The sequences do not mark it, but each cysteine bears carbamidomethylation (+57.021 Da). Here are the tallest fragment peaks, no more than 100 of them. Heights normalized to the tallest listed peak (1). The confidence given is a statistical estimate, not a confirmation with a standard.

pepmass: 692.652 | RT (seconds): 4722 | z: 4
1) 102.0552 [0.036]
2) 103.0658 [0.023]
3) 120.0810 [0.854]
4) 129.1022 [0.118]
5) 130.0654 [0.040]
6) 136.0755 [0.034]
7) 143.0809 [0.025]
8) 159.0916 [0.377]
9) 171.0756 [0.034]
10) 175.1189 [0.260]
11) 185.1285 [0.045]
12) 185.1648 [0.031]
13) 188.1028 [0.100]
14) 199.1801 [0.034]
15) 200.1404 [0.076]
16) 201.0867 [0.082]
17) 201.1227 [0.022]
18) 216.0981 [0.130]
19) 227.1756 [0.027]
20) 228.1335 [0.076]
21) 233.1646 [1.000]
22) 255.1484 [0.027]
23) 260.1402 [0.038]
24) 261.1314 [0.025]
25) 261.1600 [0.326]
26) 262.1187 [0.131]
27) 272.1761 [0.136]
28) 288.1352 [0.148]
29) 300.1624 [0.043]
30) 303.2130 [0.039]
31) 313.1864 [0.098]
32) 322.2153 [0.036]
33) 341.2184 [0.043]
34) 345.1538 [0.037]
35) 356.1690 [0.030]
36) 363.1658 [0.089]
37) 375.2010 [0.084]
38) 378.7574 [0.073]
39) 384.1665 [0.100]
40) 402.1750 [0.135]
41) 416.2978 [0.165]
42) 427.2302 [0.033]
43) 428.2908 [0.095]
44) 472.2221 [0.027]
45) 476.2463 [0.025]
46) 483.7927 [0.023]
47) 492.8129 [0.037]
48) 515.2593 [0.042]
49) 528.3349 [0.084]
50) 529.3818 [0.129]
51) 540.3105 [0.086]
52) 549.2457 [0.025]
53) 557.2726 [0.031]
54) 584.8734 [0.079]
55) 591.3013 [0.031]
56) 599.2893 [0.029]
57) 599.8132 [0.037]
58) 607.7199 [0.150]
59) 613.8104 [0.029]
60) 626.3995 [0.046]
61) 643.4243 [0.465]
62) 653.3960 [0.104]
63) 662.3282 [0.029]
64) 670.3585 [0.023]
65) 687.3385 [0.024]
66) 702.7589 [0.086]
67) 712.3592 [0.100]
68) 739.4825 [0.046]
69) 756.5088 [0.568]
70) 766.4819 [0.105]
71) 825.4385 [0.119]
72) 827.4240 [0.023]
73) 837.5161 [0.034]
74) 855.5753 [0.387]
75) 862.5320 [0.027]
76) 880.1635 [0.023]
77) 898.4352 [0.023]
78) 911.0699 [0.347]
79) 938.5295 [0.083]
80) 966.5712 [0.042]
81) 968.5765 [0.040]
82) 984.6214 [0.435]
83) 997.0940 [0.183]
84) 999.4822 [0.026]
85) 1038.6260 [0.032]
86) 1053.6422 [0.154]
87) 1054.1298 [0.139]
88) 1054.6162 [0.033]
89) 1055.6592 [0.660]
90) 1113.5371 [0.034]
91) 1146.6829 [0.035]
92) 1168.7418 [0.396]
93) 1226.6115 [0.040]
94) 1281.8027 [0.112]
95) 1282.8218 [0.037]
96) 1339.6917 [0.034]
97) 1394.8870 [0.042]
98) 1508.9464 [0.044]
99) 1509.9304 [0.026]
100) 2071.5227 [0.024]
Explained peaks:
  175.1189 y1 +R
  303.2130 y2 +K
  416.2978 y3 +I
  529.3818 y4 +I
  643.4243 y5 +N
  322.2153 y5++
  756.5088 y6 +I
  378.7574 y6++
  855.5753 y7 +V
  428.2908 y7++
  984.6214 y8 +E
  492.8129 y8++
  1055.6592 y9 +A
  528.3349 y9++
  1168.7418 y10 +L
  584.8734 y10++
  1508.9464 y13 +NLL
  862.5320 y15++ +SK
  911.0699 y16++ +P
  607.7199 y16+++
  968.5765 y17++ +D
  997.0940 y18++ +G
  1053.6422 y19++ +L
  702.7589 y19+++
  1146.6829 y20++ +W
  261.1600 b2 +IF
  375.2010 b3 +N
  476.2463 b4 +T
  662.3282 b5 +W
  687.3385 b12++
  200.1404 y3-NH3++
  626.3995 y5-NH3
  739.4825 y6-NH3
  1038.6260 y9-NH3
  1113.5371 b10-H2O
  233.1646 a2
  185.1285 internal-LA
  188.1028 internal-NT-CO
  199.1801 internal-LL-CO
  201.0867 internal-AE
  216.0981 internal-NT
  227.1756 internal-LL
  228.1335 internal-NL
  260.1402 internal-TW-CO
  262.1187 internal-FN
  288.1352 internal-TW
  313.1864 internal-PSK
  341.2184 internal-NLL
  345.1538 internal-FNT-H2O
  363.1658 internal-FNT
  384.1665 internal-NTW-H2O
  402.1750 internal-NTW
  427.2302 internal-PSKN
  472.2221 internal-WLGD
  515.2593 internal-NTWL
  540.3105 internal-PSKNL
  549.2457 internal-FNTW
  653.3960 internal-PSKNLL
  102.0552 imm(E)
  120.0810 imm(F)
  159.0916 imm(W)
First choice: IFNTWLGDPSKNLLLAEVINIIKR
P(correct): 99%
Chemical formula: C129H211N33O34
Theoretical neutral mass: 2766.5796 Da
Share of listed intensity explained: 84%
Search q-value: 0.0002
Organism: Homo sapiens

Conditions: This one is from Homo sapiens. The sample: run type: fraction series; material: kidney cortex biopsy, pooled; fraction: gel slice 13. Protein cleavage by trypsin. Measured on Q Exactive HF.